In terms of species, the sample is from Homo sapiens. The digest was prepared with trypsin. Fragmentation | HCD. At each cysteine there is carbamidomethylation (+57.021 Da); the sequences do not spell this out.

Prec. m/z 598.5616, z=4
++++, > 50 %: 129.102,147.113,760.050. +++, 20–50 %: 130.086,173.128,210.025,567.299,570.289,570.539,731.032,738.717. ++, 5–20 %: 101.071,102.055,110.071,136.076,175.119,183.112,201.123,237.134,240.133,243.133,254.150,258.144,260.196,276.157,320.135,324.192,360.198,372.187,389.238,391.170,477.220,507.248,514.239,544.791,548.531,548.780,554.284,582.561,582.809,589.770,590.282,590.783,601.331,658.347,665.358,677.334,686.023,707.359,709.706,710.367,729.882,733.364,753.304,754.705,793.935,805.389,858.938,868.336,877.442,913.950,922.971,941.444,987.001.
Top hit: ISAM(ox)KEEKEQLSAERQEQIK, 99%
Mods: oxidation on M4; Elemental formula: C99H171N29O37S; Intensity explained: 56%; Order not fixed by the main ion series: S12-Q18
Ions assigned:
* 101.071 = imm(Q)
* 102.055 = imm(E)
* 129.102 = y(1)-H2O
* 130.086 = y(1)-NH3
* 147.113 = y(1)
* 173.128 = a(2)
* 183.112 = b(2)-H2O
* 201.123 = b(2)
* 254.150 = b(3)-H2O
* 260.196 = y(2)
* 544.791 = y(9)²⁺
* 548.531 = y(18)⁴⁺
* 548.780 = y(18)⁴⁺+i
* 570.289 = y(19)⁴⁺
* 570.539 = y(19)⁴⁺+i
* 582.561 = precursor-CH4SO⁴⁺
* 582.809 = precursor-CH4SO⁴⁺+i
* 601.331 = y(10)²⁺
* 658.347 = y(16)³⁺
* 665.358 = y(11)²⁺
* 707.359 = y(17)³⁺
* 729.882 = y(12)²⁺
* 731.032 = y(18)³⁺
* 760.050 = y(19)³⁺
* 793.935 = y(13)²⁺
* 922.971 = y(15)²⁺